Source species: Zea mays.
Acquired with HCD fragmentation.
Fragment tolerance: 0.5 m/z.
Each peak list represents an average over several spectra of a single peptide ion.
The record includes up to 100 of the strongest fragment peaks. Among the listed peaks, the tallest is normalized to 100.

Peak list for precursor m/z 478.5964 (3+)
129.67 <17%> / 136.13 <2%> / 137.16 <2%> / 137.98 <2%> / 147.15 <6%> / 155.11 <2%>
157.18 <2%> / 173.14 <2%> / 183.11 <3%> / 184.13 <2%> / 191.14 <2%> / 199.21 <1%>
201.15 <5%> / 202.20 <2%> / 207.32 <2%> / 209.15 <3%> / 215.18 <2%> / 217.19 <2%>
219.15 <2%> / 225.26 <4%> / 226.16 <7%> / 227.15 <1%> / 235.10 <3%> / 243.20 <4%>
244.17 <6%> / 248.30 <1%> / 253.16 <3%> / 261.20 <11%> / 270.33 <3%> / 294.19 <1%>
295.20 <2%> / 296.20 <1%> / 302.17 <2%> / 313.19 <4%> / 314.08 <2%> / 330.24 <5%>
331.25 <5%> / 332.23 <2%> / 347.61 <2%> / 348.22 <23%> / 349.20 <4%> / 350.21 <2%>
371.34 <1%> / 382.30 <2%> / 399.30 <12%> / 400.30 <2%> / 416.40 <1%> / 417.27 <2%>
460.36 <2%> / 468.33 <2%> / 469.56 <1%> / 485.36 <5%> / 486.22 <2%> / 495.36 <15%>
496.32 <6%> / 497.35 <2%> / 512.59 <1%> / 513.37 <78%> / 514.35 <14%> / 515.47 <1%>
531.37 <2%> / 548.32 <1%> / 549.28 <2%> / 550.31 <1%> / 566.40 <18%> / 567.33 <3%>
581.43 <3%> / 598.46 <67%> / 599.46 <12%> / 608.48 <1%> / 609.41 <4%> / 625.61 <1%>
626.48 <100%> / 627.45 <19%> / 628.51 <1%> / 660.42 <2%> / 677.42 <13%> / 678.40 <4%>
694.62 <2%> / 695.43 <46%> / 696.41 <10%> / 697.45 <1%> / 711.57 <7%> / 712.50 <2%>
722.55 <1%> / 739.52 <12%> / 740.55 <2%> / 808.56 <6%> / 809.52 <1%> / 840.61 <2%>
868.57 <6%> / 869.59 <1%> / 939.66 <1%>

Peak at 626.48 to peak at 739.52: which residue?
It works out to 113.04, which fits leucine or isoleucine (L/I) (residue mass 113.08).

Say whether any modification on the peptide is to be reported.
None.

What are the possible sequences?
1. RIENLIEAFSNK | almost certain

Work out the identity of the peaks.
{"y1": 147.15, "y2-H2O": 243.20, "y2-NH3": 244.17, "y2": 261.20, "b2": 270.33, "y3-H2O": 330.24, "y3-NH3": 331.25, "y3": 348.22, "b3": 399.30, "b3 M+1": 400.30, "a4": 485.36, "y4": 495.36, "b4": 513.37, "b4 M+1": 514.35, "y5": 566.40, "y5 M+1": 567.33, "a5": 598.46, "b5-NH3": 609.41, "b5": 626.48, "b5 M+1": 627.45, "y6-H2O": 677.42, "y6": 695.43, "y6 M+1": 696.41, "b6": 739.52, "b6 M+1": 740.55, "y7": 808.56, "y7 M+1": 809.52, "b7": 868.57, "b7 M+1": 869.59}

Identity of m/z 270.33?
The signal at m/z 270.33 corresponds to b2, namely the first 2 residues (RI), charge 1+.

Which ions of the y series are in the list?
y1, y2, y3, y4, y5, y6 and y7.

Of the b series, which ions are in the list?
b2, b3, b4, b5, b6 and b7.